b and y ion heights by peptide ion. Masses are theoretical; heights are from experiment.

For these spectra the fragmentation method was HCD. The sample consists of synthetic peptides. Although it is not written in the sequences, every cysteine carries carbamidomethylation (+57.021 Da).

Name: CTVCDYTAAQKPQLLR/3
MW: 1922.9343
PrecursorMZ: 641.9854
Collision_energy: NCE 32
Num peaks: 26
175.119 145 y1
262.086 327 b2
288.203 45 y2
313.703 42 y5^2+
361.154 109 b3
377.750 58 y6^2+
401.287 37 y3
477.298 66 y8^2+
512.817 122 y9^2+
521.185 13 b4
529.346 35 y4
563.341 180 y10^2+
626.398 999 y5
636.212 26 b5
644.872 280 y11^2+
702.386 296 y12^2+
754.493 263 y6
782.401 714 y13^2+
831.935 438 y14^2+
953.589 265 y8
971.360 14 b8
1024.626 183 y9
1042.397 9 b9
1125.674 133 y10
1288.737 32 y11
1403.764 46 y12

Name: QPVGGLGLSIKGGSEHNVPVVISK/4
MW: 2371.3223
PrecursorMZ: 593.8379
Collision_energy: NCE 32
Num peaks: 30
147.113 170 y1
226.119 25 b2
234.145 343 y2
321.713 78 y6^2+
325.187 20 b3
347.229 167 y3
446.297 91 y4
484.272 38 y14^3+
496.798 122 y9^2+
521.967 33 y15^3+
545.366 32 y5
550.977 106 y16^3+
588.672 32 y17^3+
607.679 228 y18^3+
609.336 29 b7
633.346 50 y12^2+
642.419 945 y6
645.374 155 y19^3+
661.857 264 y13^2+
664.381 247 y20^3+
683.388 999 y21^3+
690.878 33 b15^2+
716.411 268 y22^3+
725.904 173 y14^2+
741.487 133 y7
782.446 85 y15^2+
825.962 216 y16^2+
855.530 181 y8
882.504 33 y17^2+
911.015 120 y18^2+

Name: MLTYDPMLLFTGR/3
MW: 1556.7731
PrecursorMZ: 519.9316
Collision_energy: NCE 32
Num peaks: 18
175.119 191 y1
232.140 57 y2
240.632 30 y4^2+
245.132 128 b2
333.188 172 y3
346.180 78 b3
467.763 53 y8^2+
480.257 999 y4
593.341 786 y5
624.270 203 b5
706.425 383 y6
713.874 18 y12^2+
721.323 172 b6
837.465 40 y7
852.363 308 b7
934.518 154 y8
965.447 125 b8
1049.545 60 y9

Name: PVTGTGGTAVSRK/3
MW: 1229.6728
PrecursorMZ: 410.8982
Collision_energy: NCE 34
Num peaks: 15
147.113 196 y1
197.128 416 b2
245.161 188 y4^2+
280.679 175 y5^2+
390.246 614 y3
438.749 225 y9^2+
456.245 106 b5
467.259 188 y10^2+
489.314 999 y4
517.783 286 y11^2+
560.352 857 y5
661.399 199 y6
718.421 217 y7
775.442 462 y8
933.511 160 y10

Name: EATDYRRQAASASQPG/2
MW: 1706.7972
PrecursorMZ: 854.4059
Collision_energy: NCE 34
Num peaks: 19
173.092 548 y2
201.087 40 b2
301.151 23 y3
417.162 14 b4
564.797 27 y11^2+
581.784 24 b10^2+
617.289 15 y7
625.300 29 b11^2+
646.329 999 y12^2+
660.818 46 b12^2+
703.842 68 y13^2+
704.334 120 b13^2+
736.326 37 b6
754.366 354 y14^2+
768.363 217 b14^2+
789.885 211 y15^2+
816.890 24 b15^2+
972.486 31 y10
1407.661 17 b13

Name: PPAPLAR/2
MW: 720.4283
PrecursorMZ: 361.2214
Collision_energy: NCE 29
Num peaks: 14
175.119 93 y1
195.113 43 b2
228.650 200 y4^2+
246.156 18 y2
264.169 13 y5^2+
266.150 41 b3
312.695 195 y6^2+
359.240 28 y3
363.203 3 b4
456.293 617 y4
476.287 7 b5
527.330 253 y5
547.324 2 b6
624.383 999 y6

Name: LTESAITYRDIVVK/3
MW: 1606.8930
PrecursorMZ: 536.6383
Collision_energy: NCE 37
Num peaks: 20
147.113 999 y1
173.128 75 y3^2+
215.139 391 b2
246.181 658 y2
345.250 92 y3
458.334 102 y4
497.290 100 y8^2+
518.277 25 b9^2+
553.832 75 y9^2+
589.351 87 y10^2+
632.867 240 y11^2+
697.388 195 y12^2+
729.462 52 y6
747.912 192 y13^2+
892.525 148 y7
993.573 482 y8
1106.657 172 y9
1150.574 138 b10
1177.694 109 y10
1264.726 174 y11